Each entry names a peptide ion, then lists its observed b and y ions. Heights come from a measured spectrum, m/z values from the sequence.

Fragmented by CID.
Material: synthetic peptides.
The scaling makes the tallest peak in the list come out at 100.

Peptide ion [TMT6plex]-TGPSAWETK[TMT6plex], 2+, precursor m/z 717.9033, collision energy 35
331.22/36 (b1)
376.28/32 (y1)
388.24/31 (b2)
475.76/2 (y6 2+)
477.32/100 (y2)
485.29/2 (b3)
524.29/3 (y7 2+)
572.32/25 (b4)
606.37/48 (y3)
643.36/36 (b5)
792.45/66 (y4)
829.44/30 (b6)
863.48/18 (y5)
950.51/10 (y6)
958.48/75 (b7)
1047.57/48 (y7)
1059.53/17 (b8)
1104.59/64 (y8)

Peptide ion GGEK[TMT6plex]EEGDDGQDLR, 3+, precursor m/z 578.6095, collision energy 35
175.12/4 (y1)
244.09/7 (b3)
288.20/50 (y2)
301.18/15 (b4 2+)
352.17/2 (y6 2+)
365.70/8 (b5 2+)
403.23/7 (y3)
430.22/22 (b6 2+)
438.20/4 (y8 2+)
458.73/11 (b7 2+)
502.72/13 (y9 2+)
516.25/23 (b8 2+)
531.29/12 (y4)
567.24/32 (y10 2+)
573.76/7 (b9 2+)
588.31/21 (y5)
601.35/12 (b4)
602.27/10 (b10 2+)
666.30/12 (b11 2+)
703.34/20 (y6)
723.81/100 (b12 2+)
730.39/12 (b5)
745.87/16 (y11 2+)
780.35/8 (b13 2+)
810.39/3 (y12 2+)
818.36/11 (y7)
838.90/2 (y13 2+)
859.44/5 (b6)
875.39/55 (y8)
1004.43/9 (y9)
1133.47/3 (y10)

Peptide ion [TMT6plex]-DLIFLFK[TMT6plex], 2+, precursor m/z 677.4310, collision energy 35
345.20/73 (b1)
376.28/9 (y1)
458.28/12 (b2)
523.34/11 (y2)
571.37/11 (b3)
636.43/11 (y3)
718.43/6 (b4)
783.50/18 (y4)
831.52/7 (b5)
896.58/12 (y5)
978.59/5 (b6)
1009.66/100 (y6)

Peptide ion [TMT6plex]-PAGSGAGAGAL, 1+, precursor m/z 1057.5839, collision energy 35
398.26/15 (b2)
455.28/13 (b3)
542.31/22 (b4)
599.34/28 (b5)
660.33/1 (y9)
670.37/47 (b6)
727.39/52 (b7)
798.43/68 (b8)
855.45/60 (b9)
926.49/100 (b10)

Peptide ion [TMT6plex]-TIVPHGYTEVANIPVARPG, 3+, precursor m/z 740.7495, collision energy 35
329.19/3 (y3)
389.24/7 (b5 2+)
400.23/3 (y4)
417.76/9 (b6 2+)
444.30/4 (b2)
499.30/14 (y5)
543.37/18 (b3)
549.81/5 (b8 2+)
596.35/76 (y6)
614.33/23 (b9 2+)
640.42/3 (b4)
663.87/47 (b10 2+)
699.38/41 (b11 2+)
709.44/15 (y7)
722.38/3 (y14 2+)
756.41/62 (b12 2+)
777.48/9 (b5)
790.91/4 (y15 2+)
812.95/100 (b13 2+)
823.48/22 (y8)
834.50/2 (b6)
839.44/1 (y16 2+)
861.47/2 (b14 2+)
894.52/25 (y9)
911.01/5 (b15 2+)
946.53/8 (b16 2+)
993.58/10 (y10)
997.57/2 (b7)
1024.58/6 (b17 2+)
1122.63/5 (y11)
1223.67/5 (y12)
1443.76/2 (y14)

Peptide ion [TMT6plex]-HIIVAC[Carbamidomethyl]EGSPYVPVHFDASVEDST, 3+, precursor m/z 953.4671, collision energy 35
346.74/5 (b4 2+)
367.23/1 (b1)
382.26/2 (b5 2+)
451.17/5 (y4)
462.27/1 (b6 2+)
480.31/5 (b2)
526.79/7 (b7 2+)
550.24/3 (y5)
555.30/5 (b8 2+)
593.40/5 (b3)
598.82/24 (b9 2+)
603.77/1 (y11 2+)
637.27/6 (y6)
652.29/4 (y12 2+)
692.47/12 (b4)
701.83/5 (y13 2+)
708.30/3 (y7)
728.88/48 (b11 2+)
763.50/15 (b5)
778.41/100 (b12 2+)
823.33/6 (y8)
826.94/3 (b13 2+)
831.89/33 (y15 2+)
875.40/4 (y16 2+)
876.47/11 (b14 2+)
903.91/5 (y17 2+)
923.53/4 (b6)
945.00/31 (b15 2+)
970.40/1 (y9)
1018.53/8 (b16 2+)
1048.45/2 (y19 2+)
1052.58/3 (b7)
1076.05/23 (b17 2+)
1083.97/3 (y20 2+)
1107.46/7 (y10)
1109.60/5 (b8)
1111.57/37 (b18 2+)
1133.50/3 (y21 2+)
1155.08/11 (b19 2+)
1196.63/37 (b9)
1204.62/73 (b20 2+)
1269.14/34 (b21 2+)
1303.58/68 (y12)
1326.65/23 (b22 2+)
1402.65/6 (y13)
1555.81/9 (b12)
1662.76/12 (y15)
1749.80/1 (y16)
1806.82/3 (y17)

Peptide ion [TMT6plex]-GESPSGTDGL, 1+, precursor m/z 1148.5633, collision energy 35
416.23/6 (b2)
503.27/10 (b3)
646.30/4 (y7)
687.35/4 (b5)
733.34/2 (y8)
744.37/3 (b6)
845.42/5 (b7)
862.38/1 (y9)
960.45/100 (b8)
1017.47/6 (b9)